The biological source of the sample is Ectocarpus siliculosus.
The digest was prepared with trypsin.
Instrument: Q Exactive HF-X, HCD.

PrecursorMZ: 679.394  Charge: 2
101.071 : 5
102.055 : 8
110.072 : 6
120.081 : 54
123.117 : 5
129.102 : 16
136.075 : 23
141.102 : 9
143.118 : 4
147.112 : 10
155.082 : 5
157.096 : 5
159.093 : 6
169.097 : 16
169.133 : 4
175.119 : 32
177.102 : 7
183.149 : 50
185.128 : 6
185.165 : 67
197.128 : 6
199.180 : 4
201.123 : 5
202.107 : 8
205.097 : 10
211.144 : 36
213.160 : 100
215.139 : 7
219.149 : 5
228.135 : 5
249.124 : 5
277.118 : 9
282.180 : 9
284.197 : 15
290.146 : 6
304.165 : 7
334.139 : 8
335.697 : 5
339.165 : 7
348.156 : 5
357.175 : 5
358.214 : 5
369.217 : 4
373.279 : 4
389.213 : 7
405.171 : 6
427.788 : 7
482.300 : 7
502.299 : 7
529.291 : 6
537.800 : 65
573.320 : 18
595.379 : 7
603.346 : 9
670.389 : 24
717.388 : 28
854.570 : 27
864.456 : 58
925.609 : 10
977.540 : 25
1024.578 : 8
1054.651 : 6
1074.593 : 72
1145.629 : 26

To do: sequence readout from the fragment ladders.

The uncharged mass of the precursor at m/z 679.394 (2+) is 1356.773 Da.

y series, read from the C-terminus, beginning at water plus a proton (19.018):
y1 175.119: +156.101 = R
y2 290.146: +115.027 = D
y3 389.213: +99.067 = V
y4 502.299: +113.086 = L/I
y5 603.346: +101.047 = T
y6 717.388: +114.042 = N
y7 864.456: +147.068 = F
y8 977.540: +113.084 = L/I
y9 1074.593: +97.053 = P
y10 1145.629: +71.036 = A
From the last y ion to the intact peptide (MH+): 212.15 = tentatively L/I + V, order unknown

Starting from a proton (1.007), the b series reads from the N-terminus:
b2 213.160: +212.153 = tentatively L/I + V, order unknown
b3 284.197: +71.037 = A

Partial sequence: {212.153}APLFNTLVDR. Mass does not tell L from I, so L stands for either.

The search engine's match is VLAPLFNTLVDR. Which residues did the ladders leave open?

212.153 = VL (calculated 212.152)
Its calculated mass is 1356.777 Da, and the precursor gives 1356.773.

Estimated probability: 99%
Peak assignments: {"F immonium": 120.081, "int AP-CO": 141.102, "int AP": 169.097, "y1": 175.119, "int PL-CO": 183.149, "int LA": 185.128, "a2": 185.165, "int TL-H2O": 197.128, "int PL": 211.144, "b2": 213.160, "int TL": 215.139, "int LAP": 282.180, "b3": 284.197, "y2": 290.146, "int PLF": 358.214, "y3": 389.213, "y4": 502.299, "y9-NH3(2+)": 529.291, "y9(2+)": 537.800, "y10(2+)": 573.320, "y5": 603.346, "parent-H2O(2+)": 670.389, "y6": 717.388, "y7": 864.456, "y8": 977.540, "y9": 1074.593, "y10": 1145.629}